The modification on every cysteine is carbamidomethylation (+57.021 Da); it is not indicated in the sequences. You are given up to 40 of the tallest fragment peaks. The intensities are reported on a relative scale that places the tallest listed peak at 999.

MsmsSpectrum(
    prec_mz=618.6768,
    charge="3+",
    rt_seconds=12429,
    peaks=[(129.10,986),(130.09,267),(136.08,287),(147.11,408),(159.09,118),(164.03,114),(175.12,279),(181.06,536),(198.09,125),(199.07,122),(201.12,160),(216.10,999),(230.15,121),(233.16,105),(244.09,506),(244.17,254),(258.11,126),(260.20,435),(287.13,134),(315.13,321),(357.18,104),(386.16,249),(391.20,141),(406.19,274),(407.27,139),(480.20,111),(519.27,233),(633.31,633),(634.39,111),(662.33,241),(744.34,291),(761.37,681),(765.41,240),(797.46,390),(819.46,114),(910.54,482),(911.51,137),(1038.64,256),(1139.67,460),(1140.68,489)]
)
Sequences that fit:
1) SQAADQITKLYNLFLK via the M+1 peak - 0.90
Modifications: none | Chemical formula: C85H137N21O25 | Share of listed intensity explained: 51% | Cleavages seen: 9 of 15 | Protein match: Succinate--CoA ligase [GDP-forming] subunit beta, mitochondrial (SUCLG2, Q96I99) | Position in protein: 219-234 | Observed mass: 1853.009 Da (M+1 peak) | Residues whose order the peaks leave open: S1-Q2, A4-T8, N12-L13
Fragment annotation: y1 at 147.11, y2 at 260.20, y3 at 407.27, y5 at 634.39, y6 at 797.46, y7 at 910.54, y8 at 1038.64, y14²⁺ at 819.46, b2 at 216.10, b3 at 287.13, y1-H2O at 129.10, y1-NH3 at 130.09, b2-H2O at 198.09, b2-NH3 at 199.07, int(AAD) at 258.11, int(ADQ) at 315.13, int(DQI) at 357.18, int(QAAD) at 386.16, int(LYN) at 391.20, immonium Y at 136.08

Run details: This one is from Homo sapiens. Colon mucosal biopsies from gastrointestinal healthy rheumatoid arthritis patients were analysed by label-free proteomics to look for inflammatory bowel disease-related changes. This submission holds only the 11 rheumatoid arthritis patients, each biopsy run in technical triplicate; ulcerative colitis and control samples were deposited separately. Sample details: material: colon mucosa biopsy; clinical group: rheumatoid arthritis, gastrointestinal healthy; method: label-free LC-MS/MS, Q Exactive Plus, positive DDA. Cleaved with trypsin. Fragmentation by HCD.